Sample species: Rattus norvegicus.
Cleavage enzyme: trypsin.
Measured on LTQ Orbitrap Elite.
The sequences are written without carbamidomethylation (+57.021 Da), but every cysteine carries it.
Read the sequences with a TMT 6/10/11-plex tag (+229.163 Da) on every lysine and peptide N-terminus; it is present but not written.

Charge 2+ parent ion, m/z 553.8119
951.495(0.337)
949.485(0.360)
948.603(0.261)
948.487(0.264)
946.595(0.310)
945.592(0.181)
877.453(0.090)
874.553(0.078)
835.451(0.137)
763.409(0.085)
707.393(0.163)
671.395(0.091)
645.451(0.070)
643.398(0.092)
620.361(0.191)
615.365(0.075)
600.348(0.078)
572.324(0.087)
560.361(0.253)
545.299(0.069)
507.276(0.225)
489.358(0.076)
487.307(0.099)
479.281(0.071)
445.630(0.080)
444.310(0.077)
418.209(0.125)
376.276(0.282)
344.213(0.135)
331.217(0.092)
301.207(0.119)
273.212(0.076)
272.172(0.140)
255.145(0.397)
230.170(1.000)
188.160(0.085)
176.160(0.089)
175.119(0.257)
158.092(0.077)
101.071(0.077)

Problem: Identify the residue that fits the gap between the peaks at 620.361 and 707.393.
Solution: Spacing 87.032 -> serine (S), residue mass 87.032.

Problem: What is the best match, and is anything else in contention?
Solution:
1) NYLSQPR (prob. 0.99)

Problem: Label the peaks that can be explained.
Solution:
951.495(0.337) [none]
949.485(0.360) [none]
948.603(0.261) [none]
948.487(0.264) [none]
946.595(0.310) [none]
945.592(0.181) [none]
877.453(0.090) [none]
874.553(0.078) [none]
835.451(0.137) [b5+]
763.409(0.085) [y6+]
707.393(0.163) [b4+]
671.395(0.091) [none]
645.451(0.070) [none]
643.398(0.092) [none]
620.361(0.191) [b3+]
615.365(0.075) [none]
600.348(0.078) [y5+]
572.324(0.087) [none]
560.361(0.253) [none]
545.299(0.069) [prec-NH3++]
507.276(0.225) [b2+]
489.358(0.076) [none]
487.307(0.099) [none]
479.281(0.071) [a2+]
445.630(0.080) [none]
444.310(0.077) [none]
418.209(0.125) [none]
376.276(0.282) [none]
344.213(0.135) [b1+]
331.217(0.092) [none]
301.207(0.119) [none]
273.212(0.076) [none]
272.172(0.140) [y2+]
255.145(0.397) [y2-NH3+]
230.170(1.000) [tag ion]
188.160(0.085) [none]
176.160(0.089) [none]
175.119(0.257) [y1+]
158.092(0.077) [y1-NH3+]
101.071(0.077) [Q immonium]

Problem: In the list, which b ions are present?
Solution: b1, b2, b3, b4 and b5.

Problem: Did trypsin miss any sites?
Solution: No site was missed.